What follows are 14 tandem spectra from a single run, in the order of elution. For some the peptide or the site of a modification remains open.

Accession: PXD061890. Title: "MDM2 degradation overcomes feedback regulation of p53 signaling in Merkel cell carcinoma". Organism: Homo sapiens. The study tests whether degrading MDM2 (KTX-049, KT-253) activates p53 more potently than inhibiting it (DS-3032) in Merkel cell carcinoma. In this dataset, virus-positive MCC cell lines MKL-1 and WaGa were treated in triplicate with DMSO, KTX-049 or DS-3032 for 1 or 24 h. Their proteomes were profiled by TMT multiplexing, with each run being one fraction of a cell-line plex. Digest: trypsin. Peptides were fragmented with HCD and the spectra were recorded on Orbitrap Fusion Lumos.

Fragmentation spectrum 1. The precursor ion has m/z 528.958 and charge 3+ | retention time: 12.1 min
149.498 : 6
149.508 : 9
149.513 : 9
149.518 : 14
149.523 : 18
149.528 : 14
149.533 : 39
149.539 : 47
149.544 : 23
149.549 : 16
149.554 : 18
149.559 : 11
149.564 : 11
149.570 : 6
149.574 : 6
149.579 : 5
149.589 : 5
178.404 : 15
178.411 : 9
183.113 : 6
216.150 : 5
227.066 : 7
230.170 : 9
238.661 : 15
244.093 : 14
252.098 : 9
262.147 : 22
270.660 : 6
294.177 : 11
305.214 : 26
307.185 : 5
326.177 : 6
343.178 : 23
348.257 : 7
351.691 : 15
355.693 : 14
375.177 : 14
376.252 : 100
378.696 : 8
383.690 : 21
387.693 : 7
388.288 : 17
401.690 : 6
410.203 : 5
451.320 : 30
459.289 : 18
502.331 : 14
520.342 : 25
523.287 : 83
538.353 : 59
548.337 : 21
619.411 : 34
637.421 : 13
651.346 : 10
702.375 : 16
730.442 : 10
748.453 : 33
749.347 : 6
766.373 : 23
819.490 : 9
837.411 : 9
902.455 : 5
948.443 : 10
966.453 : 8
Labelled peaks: 451.320 is y1 +K(tmtpro) | 538.353 is y2 +S | 637.421 is y3 +V | 748.453 is y4 +E(-h2o) | 819.490 is y5 +A | 376.252 is b1 +(tmtpro)-A | 523.287 is b2 +M(ox) | 651.346 is b3 +Q | 766.373 is b4 +D | 837.411 is b5 +A | 948.443 is b6 +E(-h2o) | 520.342 is y2-H2O | 619.411 is y3-H2O | 730.442 is y4-H2O | 459.289 is b2-CH4SO | 702.375 is b4-CH4SO | 749.347 is b4-NH3 | 348.257 is a1 | 244.093 is QD internal | 305.214 is whole tag
Likeliest peptide: (tmtpro)-AM(ox)QDAE(-h2o)VSK(tmtpro) - favoured, 75%; (tmtpro)-AM(ox)QDAEVS(-h2o)K(tmtpro) - outside chance, 10%

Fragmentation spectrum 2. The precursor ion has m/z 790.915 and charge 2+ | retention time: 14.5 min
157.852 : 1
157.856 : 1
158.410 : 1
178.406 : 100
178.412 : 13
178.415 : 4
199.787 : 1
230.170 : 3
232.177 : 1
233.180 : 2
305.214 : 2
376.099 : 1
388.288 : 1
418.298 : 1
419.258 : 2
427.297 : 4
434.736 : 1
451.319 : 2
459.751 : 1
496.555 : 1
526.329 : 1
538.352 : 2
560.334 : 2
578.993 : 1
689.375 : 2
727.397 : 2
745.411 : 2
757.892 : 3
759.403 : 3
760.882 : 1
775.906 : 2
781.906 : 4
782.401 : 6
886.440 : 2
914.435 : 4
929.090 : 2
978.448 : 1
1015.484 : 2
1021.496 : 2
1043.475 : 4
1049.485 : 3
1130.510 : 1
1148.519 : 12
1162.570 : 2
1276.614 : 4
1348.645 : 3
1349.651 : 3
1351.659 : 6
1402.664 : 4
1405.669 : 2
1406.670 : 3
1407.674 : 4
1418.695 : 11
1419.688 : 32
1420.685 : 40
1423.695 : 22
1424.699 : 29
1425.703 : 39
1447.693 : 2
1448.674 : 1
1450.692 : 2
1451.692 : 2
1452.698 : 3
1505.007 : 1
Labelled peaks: 451.319 is y1 +K(tmtpro) | 538.352 is y2 +S | 978.448 is y5 +C(cam)E(na)E | 1049.485 is y6 +A | 1162.570 is y7 +L | 419.258 is b1 +(tmtpro)-N | 914.435 is b5 | 1043.475 is b6 +E | 1130.510 is b7 +S | 886.440 is a5 | 1015.484 is a6 | 781.906 is p-H2O^2 | 782.401 is p-NH3^2 | 305.214 is whole tag
Likeliest peptide: (tmtpro)-NLAC(cam)EESK(tmtpro) with a sodium ion in place of a proton (+21.982 Da); the site is not settled - uncertain, 40%

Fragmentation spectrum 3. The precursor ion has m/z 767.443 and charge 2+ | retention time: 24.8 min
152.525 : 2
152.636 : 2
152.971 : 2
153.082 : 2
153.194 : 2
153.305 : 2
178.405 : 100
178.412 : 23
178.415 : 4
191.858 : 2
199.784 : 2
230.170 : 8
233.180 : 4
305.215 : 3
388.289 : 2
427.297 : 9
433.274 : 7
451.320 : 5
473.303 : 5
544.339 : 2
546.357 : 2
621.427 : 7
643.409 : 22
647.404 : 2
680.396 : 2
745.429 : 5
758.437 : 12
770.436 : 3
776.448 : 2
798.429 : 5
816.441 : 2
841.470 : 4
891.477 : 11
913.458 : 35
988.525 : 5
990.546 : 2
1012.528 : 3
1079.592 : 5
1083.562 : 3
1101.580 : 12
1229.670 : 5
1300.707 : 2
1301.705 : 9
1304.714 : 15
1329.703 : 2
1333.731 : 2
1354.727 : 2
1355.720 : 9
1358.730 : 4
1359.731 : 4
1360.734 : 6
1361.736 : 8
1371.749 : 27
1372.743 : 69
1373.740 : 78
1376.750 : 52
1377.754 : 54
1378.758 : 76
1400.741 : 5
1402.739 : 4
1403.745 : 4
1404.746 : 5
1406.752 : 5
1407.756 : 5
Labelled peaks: 451.320 is y1 +K(tmtpro) | 621.427 is y3 +VA | 758.437 is y4 +D(na) | 988.525 is y6 +TE | 433.274 is b1 +(tmtpro)-Q | 546.357 is b2 +L | 647.404 is b3 +T | 776.448 is b4 +E | 913.458 is b5 +D(na) | 1012.528 is b6 +V | 1083.562 is b7 +A | 305.215 is whole tag
Likeliest peptide: (tmtpro)-QLTEDVAK(tmtpro), carrying a sodium ion in place of a proton (+21.982 Da) at an undetermined site - uncertain, 40%

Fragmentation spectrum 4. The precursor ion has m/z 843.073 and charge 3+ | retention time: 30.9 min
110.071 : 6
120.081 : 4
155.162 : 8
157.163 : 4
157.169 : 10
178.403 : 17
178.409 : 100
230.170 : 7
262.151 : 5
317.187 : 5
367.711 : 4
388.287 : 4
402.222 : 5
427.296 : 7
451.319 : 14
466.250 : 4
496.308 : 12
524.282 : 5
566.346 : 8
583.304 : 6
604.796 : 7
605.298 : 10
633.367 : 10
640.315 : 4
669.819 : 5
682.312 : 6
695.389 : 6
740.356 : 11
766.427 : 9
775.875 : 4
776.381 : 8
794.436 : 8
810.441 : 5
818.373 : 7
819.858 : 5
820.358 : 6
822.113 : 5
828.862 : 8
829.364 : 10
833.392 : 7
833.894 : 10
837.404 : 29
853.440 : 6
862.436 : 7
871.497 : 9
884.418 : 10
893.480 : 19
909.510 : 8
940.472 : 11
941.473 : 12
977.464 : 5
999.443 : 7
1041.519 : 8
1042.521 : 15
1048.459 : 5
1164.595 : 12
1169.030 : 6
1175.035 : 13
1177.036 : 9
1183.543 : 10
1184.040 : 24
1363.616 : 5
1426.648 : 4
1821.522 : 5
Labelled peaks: 451.319 is y1 +K(tmtpro) | 871.497 is y4 +YWA | 1164.595 is y7 +GVD(na) | 640.315 is y8^2 +D | 775.875 is y10^2 +RD | 833.392 is y11^2 +D | 862.436 is b5 | 977.464 is b6 +D | 1363.616 is b9 +RDD | 682.312 is b9^2 | 828.862 is b12^2 +GVD(na) | 819.858 is b12-H2O^2 | 837.404 is p-NH3^3 | 110.071 is imm H | 120.081 is imm F | 776.381 is y10^2 M+1 | 820.358 is b12-H2O^2 M+1 | 829.364 is b12^2 M+1 | 833.894 is y11^2 M+1
Likeliest peptide: (tmtpro)-GTFHDDRDDGVDYWAK(tmtpro) and a sodium ion in place of a proton (+21.982 Da), position not fixed by the fragments - uncertain, 40%

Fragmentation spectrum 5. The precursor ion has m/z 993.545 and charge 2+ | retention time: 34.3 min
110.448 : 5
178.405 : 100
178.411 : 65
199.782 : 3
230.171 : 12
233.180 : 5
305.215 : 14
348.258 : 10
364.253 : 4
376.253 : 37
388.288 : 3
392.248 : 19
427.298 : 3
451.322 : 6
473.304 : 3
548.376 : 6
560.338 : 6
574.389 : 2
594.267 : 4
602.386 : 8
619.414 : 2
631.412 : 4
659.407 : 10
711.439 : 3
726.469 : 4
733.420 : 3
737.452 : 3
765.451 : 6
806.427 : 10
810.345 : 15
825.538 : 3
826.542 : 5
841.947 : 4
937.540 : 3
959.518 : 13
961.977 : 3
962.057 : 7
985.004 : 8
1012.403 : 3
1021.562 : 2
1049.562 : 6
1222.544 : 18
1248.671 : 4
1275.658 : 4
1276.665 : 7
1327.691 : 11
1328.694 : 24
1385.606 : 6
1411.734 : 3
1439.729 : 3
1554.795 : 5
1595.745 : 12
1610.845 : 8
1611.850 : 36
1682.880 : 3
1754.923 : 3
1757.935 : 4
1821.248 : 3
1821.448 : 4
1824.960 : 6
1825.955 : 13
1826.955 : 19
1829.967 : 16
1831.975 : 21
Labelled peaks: 451.322 is y1 +K(tmtpro) | 548.376 is y2 +P | 711.439 is y3 +Y | 959.518 is y5 +PE(na) | 1327.691 is y9 | 1610.845 is y12 +PSV | 376.253 is b1 +(tmtpro)-A | 473.304 is b2 +P | 560.338 is b3 +S | 659.407 is b4 +V | 1275.658 is b10 | 348.258 is a1 | 631.412 is a4 | 305.215 is whole tag
Likeliest peptide: (tmtpro)-APSVPAAEPEYPK(tmtpro) + a sodium ion in place of a proton (+21.982 Da) (site open) - probable, 90%

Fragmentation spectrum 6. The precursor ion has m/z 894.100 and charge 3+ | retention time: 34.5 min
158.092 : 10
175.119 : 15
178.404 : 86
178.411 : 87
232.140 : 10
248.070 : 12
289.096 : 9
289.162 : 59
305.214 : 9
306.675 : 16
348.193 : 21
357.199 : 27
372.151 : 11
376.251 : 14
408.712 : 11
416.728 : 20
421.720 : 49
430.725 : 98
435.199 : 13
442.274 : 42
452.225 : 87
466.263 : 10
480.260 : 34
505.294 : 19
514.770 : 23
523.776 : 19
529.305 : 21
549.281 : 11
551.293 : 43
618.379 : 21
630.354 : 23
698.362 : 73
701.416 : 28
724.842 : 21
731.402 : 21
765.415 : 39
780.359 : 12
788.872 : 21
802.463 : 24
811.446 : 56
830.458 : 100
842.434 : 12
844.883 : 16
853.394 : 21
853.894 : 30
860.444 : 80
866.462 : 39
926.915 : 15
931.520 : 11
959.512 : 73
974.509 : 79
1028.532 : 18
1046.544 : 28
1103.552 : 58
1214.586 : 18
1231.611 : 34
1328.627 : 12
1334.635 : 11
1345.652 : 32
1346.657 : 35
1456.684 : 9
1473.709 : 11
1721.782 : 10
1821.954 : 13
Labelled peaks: 175.119 is y1 +R | 232.140 is y2 +G | 289.162 is y3 +G | 452.225 is y4 +Y | 551.293 is y5 +V | 698.362 is y6 +F | 811.446 is y7 +L | 974.509 is y8 +Y | 1103.552 is y9 +E | 1231.611 is y10 +Q | 1345.652 is y11 +N | 1473.709 is y12 +Q | 442.274 is b1 +(tmtpro)-H | 529.305 is b2 +S | 630.354 is b3 +T | 731.402 is b4 +T | 860.444 is b5 +E | 430.725 is b5^2 | 959.512 is b6 +V | 480.260 is b6^2 | 1046.544 is b7 +S | 523.776 is b7^2 | 1334.635 is b9 +C(cam)Q | 724.842 is b10^2 +N | 788.872 is b11^2 +Q | 853.394 is b12^2 +E | 158.092 is y1-NH3 | 435.199 is y4-NH3 | 1214.586 is y10-NH3 | 1328.627 is y11-NH3 | 1456.684 is y12-NH3 | 306.675 is b3-H2O^2 | 357.199 is b4-H2O^2 | 842.434 is b5-H2O | 421.720 is b5-H2O^2 | 1028.532 is b7-H2O | 514.770 is b7-H2O^2 | 780.359 is b11-NH3^2 | 844.883 is b12-NH3^2 | 931.520 is a6 | 248.070 is SC(cam) internal | 289.096 is C(cam)Q internal | 372.151 is NQE internal | 305.214 is whole tag | 853.894 is b12^2 M+1 | 1346.657 is y11 M+1
Likeliest peptide: (tmtpro)-HSTTEVSC(cam)QNQEYLFVYGGR picked at isotope +1 - secure, 99%

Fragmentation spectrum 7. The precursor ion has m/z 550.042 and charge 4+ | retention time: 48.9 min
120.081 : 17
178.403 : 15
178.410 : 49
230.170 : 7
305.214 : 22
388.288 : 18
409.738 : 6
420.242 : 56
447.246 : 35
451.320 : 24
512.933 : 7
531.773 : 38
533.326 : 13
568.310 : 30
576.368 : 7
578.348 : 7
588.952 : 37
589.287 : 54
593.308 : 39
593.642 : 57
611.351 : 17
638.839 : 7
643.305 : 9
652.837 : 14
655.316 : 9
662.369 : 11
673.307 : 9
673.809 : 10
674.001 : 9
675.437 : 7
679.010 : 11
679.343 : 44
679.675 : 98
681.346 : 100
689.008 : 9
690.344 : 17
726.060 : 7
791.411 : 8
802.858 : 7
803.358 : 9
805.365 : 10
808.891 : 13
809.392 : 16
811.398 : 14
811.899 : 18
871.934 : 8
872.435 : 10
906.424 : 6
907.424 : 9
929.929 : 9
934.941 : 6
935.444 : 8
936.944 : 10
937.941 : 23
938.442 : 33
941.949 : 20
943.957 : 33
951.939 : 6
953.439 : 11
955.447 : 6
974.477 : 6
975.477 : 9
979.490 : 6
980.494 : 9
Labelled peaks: -
Likeliest peptide: no peptide assigned

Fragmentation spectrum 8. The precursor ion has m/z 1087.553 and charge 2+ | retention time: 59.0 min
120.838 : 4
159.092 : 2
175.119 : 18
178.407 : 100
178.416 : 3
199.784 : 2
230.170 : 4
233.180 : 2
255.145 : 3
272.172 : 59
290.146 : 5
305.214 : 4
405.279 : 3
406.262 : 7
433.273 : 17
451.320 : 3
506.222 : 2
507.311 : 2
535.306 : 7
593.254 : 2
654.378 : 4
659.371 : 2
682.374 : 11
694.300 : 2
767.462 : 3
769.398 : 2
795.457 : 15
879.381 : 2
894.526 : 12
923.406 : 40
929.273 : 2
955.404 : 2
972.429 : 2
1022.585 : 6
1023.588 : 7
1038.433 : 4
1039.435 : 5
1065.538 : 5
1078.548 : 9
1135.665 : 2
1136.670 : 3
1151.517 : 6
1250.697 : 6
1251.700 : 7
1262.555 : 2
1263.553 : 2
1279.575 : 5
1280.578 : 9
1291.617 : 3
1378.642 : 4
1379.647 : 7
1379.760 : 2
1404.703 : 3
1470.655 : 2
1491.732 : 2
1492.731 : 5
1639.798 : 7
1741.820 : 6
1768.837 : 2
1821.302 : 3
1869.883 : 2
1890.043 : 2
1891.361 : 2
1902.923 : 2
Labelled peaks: 175.119 is y1 +R | 290.146 is y2 +D | 506.222 is y4 +SE | 593.254 is y5 +S | 694.300 is y6 +T | 923.406 is y9 +GAT | 1038.433 is y10 +D | 1151.517 is y11 +L | 1279.575 is y12 +Q | 1378.642 is y13 +V | 1491.732 is y14 +L | 406.262 is b1 +(tmtpro)-T | 535.306 is b2 +E | 682.374 is b3 +F | 795.457 is b4 +L | 894.526 is b5 +V | 1022.585 is b6 +Q | 1135.665 is b7 +L | 1250.697 is b8 +D | 1262.555 is y12-NH3 | 507.311 is a2 | 654.378 is a3 | 767.462 is a4 | 305.214 is whole tag | 1023.588 is b6 M+1 | 1039.435 is y10 M+1 | 1136.670 is b7 M+1 | 1251.700 is b8 M+1 | 1263.553 is y12-NH3 M+1 | 1280.578 is y12 M+1 | 1379.647 is y13 M+1 | 1492.731 is y14 M+1
Likeliest peptide: (tmtpro)-TEFLVQLDGATTSSEDR picked at isotope +1 - secure, 99%

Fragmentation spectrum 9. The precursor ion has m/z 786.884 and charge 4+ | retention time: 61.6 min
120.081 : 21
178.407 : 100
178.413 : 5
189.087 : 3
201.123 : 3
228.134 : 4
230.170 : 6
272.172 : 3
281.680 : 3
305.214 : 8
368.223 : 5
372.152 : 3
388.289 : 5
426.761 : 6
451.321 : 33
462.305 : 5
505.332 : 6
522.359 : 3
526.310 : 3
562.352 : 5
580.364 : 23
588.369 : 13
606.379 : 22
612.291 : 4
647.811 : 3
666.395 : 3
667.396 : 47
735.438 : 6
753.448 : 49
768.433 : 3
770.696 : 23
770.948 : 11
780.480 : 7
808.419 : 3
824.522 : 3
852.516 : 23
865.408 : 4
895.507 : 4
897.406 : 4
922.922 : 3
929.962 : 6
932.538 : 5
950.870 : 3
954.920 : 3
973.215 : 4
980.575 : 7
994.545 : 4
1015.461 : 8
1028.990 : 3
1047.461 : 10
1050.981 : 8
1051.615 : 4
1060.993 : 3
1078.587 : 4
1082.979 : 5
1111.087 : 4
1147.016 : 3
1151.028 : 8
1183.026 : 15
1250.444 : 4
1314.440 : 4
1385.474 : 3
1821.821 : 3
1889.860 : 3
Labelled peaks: 451.321 is y1 +K(tmtpro) | 580.364 is y2 +E | 667.396 is y3 +S | 780.480 is y4 +I | 895.507 is y5 +D | 954.920 is y13^2 | 1047.461 is y15^2 +GQ | 1082.979 is y16^2 +A | 1147.016 is y17^2 +Q | 505.332 is b2 +(tmtpro)-SL | 606.379 is b3 +T | 753.448 is b4 +F | 852.516 is b5 +V | 980.575 is b6 +Q | 1051.615 is b7 +A | 562.352 is y2-H2O | 281.680 is y2-H2O^2 | 922.922 is y13-CH4SO^2 | 1015.461 is y15-CH4SO^2 | 1050.981 is y16-CH4SO^2 | 588.369 is b3-H2O | 735.438 is b4-H2O | 824.522 is a5 | 201.123 is IS internal | 228.134 is VQ internal | 120.081 is imm F | 305.214 is whole tag
Likeliest peptide: (tmtpro)-SLTFVQAGQDLEENM(ox)DEDISEK(tmtpro) plus a sodium ion in place of a proton (+21.982 Da), site not determined - probable, 90%

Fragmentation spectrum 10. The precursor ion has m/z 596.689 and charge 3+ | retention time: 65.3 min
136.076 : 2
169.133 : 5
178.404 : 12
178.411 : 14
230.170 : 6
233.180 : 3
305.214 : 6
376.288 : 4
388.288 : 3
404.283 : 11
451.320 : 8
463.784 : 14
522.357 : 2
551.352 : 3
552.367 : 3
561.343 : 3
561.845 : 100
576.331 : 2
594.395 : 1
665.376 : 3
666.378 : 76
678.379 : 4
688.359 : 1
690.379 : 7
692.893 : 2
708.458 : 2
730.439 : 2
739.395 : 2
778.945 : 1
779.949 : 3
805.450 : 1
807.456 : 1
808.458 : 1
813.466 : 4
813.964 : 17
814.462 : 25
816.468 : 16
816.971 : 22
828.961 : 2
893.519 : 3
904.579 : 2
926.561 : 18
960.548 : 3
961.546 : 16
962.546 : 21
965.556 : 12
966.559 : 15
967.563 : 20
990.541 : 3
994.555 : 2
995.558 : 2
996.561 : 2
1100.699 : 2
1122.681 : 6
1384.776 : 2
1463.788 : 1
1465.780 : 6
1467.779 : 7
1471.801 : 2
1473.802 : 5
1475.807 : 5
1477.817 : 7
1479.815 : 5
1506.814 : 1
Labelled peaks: -
Likeliest peptide: no peptide assigned

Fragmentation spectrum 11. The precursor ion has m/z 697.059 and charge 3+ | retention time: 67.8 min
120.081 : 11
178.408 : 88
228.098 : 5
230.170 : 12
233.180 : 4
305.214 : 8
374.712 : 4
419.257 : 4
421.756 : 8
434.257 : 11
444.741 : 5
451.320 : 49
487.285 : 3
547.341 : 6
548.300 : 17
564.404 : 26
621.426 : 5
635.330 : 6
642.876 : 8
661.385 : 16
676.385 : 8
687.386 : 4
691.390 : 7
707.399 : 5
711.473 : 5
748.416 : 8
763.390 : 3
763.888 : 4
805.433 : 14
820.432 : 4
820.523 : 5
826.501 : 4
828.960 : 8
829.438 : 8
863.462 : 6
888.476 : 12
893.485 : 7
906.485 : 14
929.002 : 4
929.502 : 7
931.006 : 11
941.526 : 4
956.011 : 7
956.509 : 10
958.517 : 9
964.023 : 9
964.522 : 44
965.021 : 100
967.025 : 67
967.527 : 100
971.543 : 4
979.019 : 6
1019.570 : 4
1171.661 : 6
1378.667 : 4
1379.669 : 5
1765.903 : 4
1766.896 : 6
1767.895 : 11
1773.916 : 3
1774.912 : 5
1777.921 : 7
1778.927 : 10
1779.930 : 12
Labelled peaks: 451.320 is y1 +K(tmtpro) | 564.404 is y2 +I | 621.426 is y3 +G | 820.523 is y5 +AQ | 971.543 is y6 +E(na) | 1171.661 is y8 +SL | 642.876 is y9^2 +L | 707.399 is y10^2 +E | 434.257 is b1 +(tmtpro)-E | 547.341 is b2 +L | 676.385 is b3 +E | 805.433 is b4 +E | 691.390 is p-NH3^3 | 305.214 is whole tag
Likeliest peptide: (tmtpro)-ELEELSLEAQGIK(tmtpro) and a sodium ion in place of a proton (+21.982 Da), position not fixed by the fragments - probable, 90%

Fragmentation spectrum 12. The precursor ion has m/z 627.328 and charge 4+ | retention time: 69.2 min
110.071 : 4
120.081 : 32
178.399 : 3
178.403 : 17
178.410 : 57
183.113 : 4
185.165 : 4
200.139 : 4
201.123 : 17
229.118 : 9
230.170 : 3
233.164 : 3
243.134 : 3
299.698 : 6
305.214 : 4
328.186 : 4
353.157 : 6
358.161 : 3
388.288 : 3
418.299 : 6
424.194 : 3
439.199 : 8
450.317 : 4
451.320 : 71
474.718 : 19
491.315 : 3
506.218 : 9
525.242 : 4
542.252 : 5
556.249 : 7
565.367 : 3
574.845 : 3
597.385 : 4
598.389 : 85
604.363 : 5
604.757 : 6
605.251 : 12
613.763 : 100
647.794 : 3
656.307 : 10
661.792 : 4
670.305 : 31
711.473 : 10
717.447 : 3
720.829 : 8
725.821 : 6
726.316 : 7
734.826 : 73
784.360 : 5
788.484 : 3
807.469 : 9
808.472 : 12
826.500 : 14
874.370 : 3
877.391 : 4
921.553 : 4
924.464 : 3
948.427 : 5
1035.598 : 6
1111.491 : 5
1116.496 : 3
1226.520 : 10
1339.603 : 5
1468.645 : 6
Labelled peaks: 451.320 is y1 +K(tmtpro) | 598.389 is y2 +F | 299.698 is y2^2 | 711.473 is y3 +I | 826.500 is y4 +D | 353.157 is b3 +NTH | 424.194 is b4 +A | 525.242 is b5 +T | 877.391 is b8 +THN | 439.199 is b8^2 | 948.427 is b9 +A | 474.718 is b9^2 | 1111.491 is b10 +Y | 556.249 is b10^2 | 1226.520 is b11 +D | 613.763 is b11^2 | 1339.603 is b12 +L | 670.305 is b12^2 | 1468.645 is b13 +E | 734.826 is b13^2 | 784.360 is b14^2 +V | 604.757 is b11-H2O^2 | 605.251 is b11-NH3^2 | 661.792 is b12-NH3^2 | 725.821 is b13-H2O^2 | 726.316 is b13-NH3^2 | 201.123 is DL-CO internal | 229.118 is DL internal | 243.134 is LE internal | 328.186 is VID internal | 358.161 is DLE internal | 110.071 is imm H | 120.081 is imm F | 305.214 is whole tag
Likeliest peptide: NTHATTHNAYDLEVIDIFK(tmtpro) - secure, 99%

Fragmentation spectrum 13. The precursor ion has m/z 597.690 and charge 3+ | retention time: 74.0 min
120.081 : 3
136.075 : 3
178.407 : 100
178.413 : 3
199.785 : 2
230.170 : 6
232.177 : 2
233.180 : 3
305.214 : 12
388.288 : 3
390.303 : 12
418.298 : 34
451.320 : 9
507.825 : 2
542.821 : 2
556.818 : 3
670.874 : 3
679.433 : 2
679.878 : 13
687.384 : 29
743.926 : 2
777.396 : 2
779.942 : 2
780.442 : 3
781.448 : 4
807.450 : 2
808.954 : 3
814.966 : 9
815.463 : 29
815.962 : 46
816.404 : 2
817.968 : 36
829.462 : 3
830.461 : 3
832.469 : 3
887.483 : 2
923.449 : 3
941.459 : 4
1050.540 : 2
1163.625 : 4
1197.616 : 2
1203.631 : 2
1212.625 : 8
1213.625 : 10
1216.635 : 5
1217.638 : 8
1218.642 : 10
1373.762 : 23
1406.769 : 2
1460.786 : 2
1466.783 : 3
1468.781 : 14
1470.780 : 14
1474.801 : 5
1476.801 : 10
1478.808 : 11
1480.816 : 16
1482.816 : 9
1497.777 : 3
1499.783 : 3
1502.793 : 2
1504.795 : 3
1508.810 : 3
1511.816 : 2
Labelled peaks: 451.320 is y1 +K(tmtpro) | 679.433 is y3 +VE | 830.461 is y4 +E(na) | 887.483 is y5 +G | 1050.540 is y6 +Y | 1163.625 is y7 +L | 1373.762 is y9 +PI | 687.384 is y9^2 | 418.298 is b1 +(tmtpro)-I | 390.303 is a1 | 136.075 is imm Y | 305.214 is whole tag
Likeliest peptide: (tmtpro)-IPILYGEVEK(tmtpro) plus a sodium ion in place of a proton (+21.982 Da), site not determined - probable, 90%

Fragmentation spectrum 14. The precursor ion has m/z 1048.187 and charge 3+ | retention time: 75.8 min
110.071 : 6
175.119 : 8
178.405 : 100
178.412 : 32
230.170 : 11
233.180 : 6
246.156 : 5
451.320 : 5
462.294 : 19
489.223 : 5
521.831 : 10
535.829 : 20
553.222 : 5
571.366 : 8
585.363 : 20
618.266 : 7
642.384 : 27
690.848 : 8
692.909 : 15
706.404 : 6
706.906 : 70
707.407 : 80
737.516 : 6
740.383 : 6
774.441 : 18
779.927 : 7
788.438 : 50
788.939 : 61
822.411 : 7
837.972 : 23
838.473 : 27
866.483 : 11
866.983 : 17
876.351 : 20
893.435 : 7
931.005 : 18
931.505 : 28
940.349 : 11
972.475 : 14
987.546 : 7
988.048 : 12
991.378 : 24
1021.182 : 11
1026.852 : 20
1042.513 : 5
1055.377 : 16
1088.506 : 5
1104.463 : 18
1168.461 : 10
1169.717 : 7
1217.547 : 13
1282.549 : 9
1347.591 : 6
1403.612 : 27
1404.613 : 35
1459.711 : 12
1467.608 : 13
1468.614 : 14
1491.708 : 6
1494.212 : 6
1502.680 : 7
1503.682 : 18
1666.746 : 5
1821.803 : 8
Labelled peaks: 175.119 is y1 +R | 246.156 is y2 +A | 553.222 is y4 +C(cam)M(ox) | 940.349 is y7 +EEE | 1055.377 is y8 +D | 1168.461 is y9 +I | 1467.608 is y12 +GEL | 737.516 is b1 +(tmtpro)-K(tmtpro) | 462.294 is b3^2 +GE | 535.829 is b4^2 +F | 1169.717 is b5 +V | 585.363 is b5^2 | 642.384 is b6^2 +N | 706.906 is b7^2 +E | 788.438 is b8^2 +Y | 837.972 is b9^2 +V | 866.483 is b10^2 +G | 931.005 is b11^2 +E | 987.546 is b12^2 +L | 489.223 is y4-CH4SO | 618.266 is y5-CH4SO | 876.351 is y7-CH4SO | 991.378 is y8-CH4SO | 1104.463 is y9-CH4SO | 1217.547 is y10-CH4SO | 1403.612 is y12-CH4SO | 1502.680 is y13-CH4SO | 779.927 is b8-NH3^2 | 707.407 is b7^2 M+1 | 788.939 is b8^2 M+1 | 838.473 is b9^2 M+1 | 866.983 is b10^2 M+1 | 931.505 is b11^2 M+1 | 988.048 is b12^2 M+1 | 1404.613 is y12-CH4SO M+1 | 1468.614 is y12 M+1 | 1503.682 is y13-CH4SO M+1
Likeliest peptide: (tmtpro)-K(tmtpro)GEFVNEYVGELIDEEEC(cam)M(ox)AR picked at isotope +1 - secure, 99%